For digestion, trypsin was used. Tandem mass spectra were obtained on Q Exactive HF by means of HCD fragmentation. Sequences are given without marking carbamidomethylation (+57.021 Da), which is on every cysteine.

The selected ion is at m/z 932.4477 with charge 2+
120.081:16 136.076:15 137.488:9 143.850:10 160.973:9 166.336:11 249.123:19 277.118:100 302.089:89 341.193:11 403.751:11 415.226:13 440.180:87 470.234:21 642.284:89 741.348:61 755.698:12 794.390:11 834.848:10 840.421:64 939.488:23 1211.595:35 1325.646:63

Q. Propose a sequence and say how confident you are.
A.
- FEYVNGSQVVVGDEHGK, firm, 99%

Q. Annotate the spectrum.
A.
120.081 → imm. F
136.076 → imm. Y
249.123 → a2
277.118 → b2
341.193 → y3
440.180 → b3
470.234 → y4
642.284 → y6
741.348 → y7
794.390 → y15++
840.421 → y8
939.488 → y9
1211.595 → y12
1325.646 → y13

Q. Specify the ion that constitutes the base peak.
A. m/z 277.118 is identified as b2, representing the first 2 residues (FE), charge 1+.

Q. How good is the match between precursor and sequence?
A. The expected m/z is 932.4472, making the error +0.5 ppm.

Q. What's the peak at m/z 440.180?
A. The ion at m/z 440.180 is b3, corresponding to the first 3 residues (FEY), charge 1+.

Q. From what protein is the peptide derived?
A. Thiohydroximate-O-sulfate sulfur/sulfate-lyase (nitrile-forming) NSP1 (NSP1, Q9SDM9), residues 41 to 57 (other genes whose proteins hold it: 3).